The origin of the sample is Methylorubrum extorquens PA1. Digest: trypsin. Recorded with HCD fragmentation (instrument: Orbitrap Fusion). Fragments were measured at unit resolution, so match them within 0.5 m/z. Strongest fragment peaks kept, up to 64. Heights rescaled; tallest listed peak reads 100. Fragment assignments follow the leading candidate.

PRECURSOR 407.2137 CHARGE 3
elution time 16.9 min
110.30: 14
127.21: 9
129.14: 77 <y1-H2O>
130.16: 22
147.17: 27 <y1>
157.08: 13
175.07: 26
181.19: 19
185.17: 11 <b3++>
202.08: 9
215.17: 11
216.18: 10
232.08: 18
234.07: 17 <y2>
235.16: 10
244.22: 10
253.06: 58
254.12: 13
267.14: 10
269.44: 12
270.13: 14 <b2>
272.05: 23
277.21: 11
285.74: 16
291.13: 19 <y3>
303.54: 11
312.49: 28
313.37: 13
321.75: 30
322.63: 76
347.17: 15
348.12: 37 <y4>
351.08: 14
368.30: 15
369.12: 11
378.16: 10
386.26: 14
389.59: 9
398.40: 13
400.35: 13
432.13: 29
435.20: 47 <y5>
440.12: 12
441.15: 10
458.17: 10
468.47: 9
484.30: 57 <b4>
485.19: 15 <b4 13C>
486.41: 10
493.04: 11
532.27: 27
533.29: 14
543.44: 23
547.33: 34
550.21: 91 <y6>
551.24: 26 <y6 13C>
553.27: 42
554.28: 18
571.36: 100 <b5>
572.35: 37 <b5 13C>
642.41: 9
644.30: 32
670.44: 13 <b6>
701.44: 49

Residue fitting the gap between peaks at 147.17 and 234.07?
The observed gap, 86.90, agrees with the residue mass of serine (S), 87.03.

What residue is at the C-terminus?
Lysine [K].

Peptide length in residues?
12 amino acid residues.

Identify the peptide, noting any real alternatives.
IRVDSVDSGGSK (confidence 0.99)

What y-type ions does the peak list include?
y1, y2, y3, y4, y5 and y6.

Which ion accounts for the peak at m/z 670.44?
Peak m/z 670.44 -> b6: the first 6 residues (IRVDSV), charge 1+.

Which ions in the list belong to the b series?
b2, b3, b4, b5 and b6.

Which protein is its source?
Putative peptidoglycan-binding LysM (TK0001_0459, A0A2N9AIC0), residues 312 to 323; the same sequence is also encoded elsewhere (other genes: 1).